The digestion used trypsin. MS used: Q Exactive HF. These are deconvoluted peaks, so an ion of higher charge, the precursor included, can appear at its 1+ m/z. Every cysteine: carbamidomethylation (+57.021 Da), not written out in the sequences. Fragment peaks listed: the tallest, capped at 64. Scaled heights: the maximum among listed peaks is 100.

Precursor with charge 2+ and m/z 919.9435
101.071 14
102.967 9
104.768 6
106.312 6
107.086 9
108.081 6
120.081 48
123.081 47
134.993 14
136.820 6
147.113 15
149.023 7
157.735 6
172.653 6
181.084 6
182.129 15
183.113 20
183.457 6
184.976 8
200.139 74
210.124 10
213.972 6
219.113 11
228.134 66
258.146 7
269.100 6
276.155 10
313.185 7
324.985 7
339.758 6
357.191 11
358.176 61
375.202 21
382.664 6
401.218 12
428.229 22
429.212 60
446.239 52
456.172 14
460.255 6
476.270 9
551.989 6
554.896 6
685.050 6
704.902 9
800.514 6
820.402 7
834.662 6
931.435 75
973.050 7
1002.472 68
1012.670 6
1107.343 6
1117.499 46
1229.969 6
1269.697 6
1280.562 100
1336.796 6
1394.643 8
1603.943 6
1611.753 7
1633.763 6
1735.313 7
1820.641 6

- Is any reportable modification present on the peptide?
  None.

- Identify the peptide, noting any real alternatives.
  1. QVFAIYDAPDQDTVEK (0.99)

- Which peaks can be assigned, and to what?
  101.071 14 a1
102.967 9 ?
104.768 6 ?
106.312 6 ?
107.086 9 ?
108.081 6 ?
120.081 48 imm F
123.081 47 ?
134.993 14 ?
136.820 6 ?
147.113 15 y1
149.023 7 ?
157.735 6 ?
172.653 6 ?
181.084 6 ?
182.129 15 ?
183.113 20 ?
183.457 6 ?
184.976 8 ?
200.139 74 a2
210.124 10 b2-H2O
213.972 6 ?
219.113 11 FA internal
228.134 66 b2
258.146 7 y2-H2O
269.100 6 ?
276.155 10 y2
313.185 7 ?
324.985 7 ?
339.758 6 ?
357.191 11 b3-H2O
358.176 61 b3-NH3
375.202 21 b3
382.664 6 ?
401.218 12 ?
428.229 22 b4-H2O
429.212 60 b4-NH3
446.239 52 b4
456.172 14 PDQD internal
460.255 6 ?
476.270 9 y4
551.989 6 ?
554.896 6 ?
685.050 6 ?
704.902 9 ?
800.514 6 ?
820.402 7 ?
834.662 6 ?
931.435 75 y8
973.050 7 ?
1002.472 68 y9
1012.670 6 ?
1107.343 6 ?
1117.499 46 y10
1229.969 6 ?
1269.697 6 ?
1280.562 100 y11
1336.796 6 ?
1394.643 8 ?
1603.943 6 ?
1611.753 7 y14
1633.763 6 ?
1735.313 7 ?
1820.641 6 ?

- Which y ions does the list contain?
  y1, y2, y4, y8, y9, y10, y11 and y14.

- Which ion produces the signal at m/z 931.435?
  m/z: 931.435 | Ion: y8 | Description: the last 8 residues (PDQDTVEK), charge 1+

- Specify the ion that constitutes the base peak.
  The peak at m/z 1280.562 belongs to y11, i.e. the last 11 residues (YDAPDQDTVEK), charge 1+.